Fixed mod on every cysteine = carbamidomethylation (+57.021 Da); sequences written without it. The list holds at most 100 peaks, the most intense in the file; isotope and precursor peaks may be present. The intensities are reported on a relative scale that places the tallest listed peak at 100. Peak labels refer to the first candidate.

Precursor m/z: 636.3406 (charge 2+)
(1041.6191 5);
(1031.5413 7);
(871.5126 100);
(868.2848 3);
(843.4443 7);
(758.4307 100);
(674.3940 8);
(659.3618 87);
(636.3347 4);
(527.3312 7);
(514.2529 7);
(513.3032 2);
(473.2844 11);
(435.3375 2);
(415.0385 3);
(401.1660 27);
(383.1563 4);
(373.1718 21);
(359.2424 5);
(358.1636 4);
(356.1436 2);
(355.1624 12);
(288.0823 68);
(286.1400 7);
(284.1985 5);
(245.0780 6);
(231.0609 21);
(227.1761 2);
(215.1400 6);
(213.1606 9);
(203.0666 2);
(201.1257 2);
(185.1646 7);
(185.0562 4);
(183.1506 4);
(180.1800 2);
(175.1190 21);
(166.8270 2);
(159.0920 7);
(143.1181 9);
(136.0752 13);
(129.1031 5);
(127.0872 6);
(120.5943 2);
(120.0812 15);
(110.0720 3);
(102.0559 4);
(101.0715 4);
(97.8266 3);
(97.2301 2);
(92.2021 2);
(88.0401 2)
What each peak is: 175.1190: y1 +R; 359.2424: y3 +AI; 473.2844: y4 +N; 659.3618: y5 +W; 758.4307: y6 +V; 871.5126: y7 +L; 1041.6191: y9 +GL; 231.0609: b2 +DD; 288.0823: b3 +G; 401.1660: b4 +L; 514.2529: b5 +L; 383.1563: b4-H2O; 88.0401: a1; 203.0666: a2; 373.1718: a4; 185.1646: int. LV-CO; 213.1606: int. LV; 227.1761: int. LL; 284.1985: int. GLL; 286.1400: int. DGL; 159.0920: immonium W
Putative peptide: DDGLLVWNAIR
Conf.: secure
Monoisotopic mass: 1270.6670 Da; Precursor mass error: -0.3 ppm; Explained intensity: 77%; Cleavages seen: 8 of 10; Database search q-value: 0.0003; Measured neutral mass: 1270.667 Da

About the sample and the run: Species: Pseudomonas aeruginosa BWHPSA046. Experimental condition: strain: PAO1; material: total cell lysate; extract: streptavidin enrichment of desthiobiotin-clicked proteins. The sample was digested using trypsin. Tandem mass spectra were obtained on Q Exactive Plus. Multiply charged fragments may be listed at their singly charged m/z, since the data were charge-deconvoluted.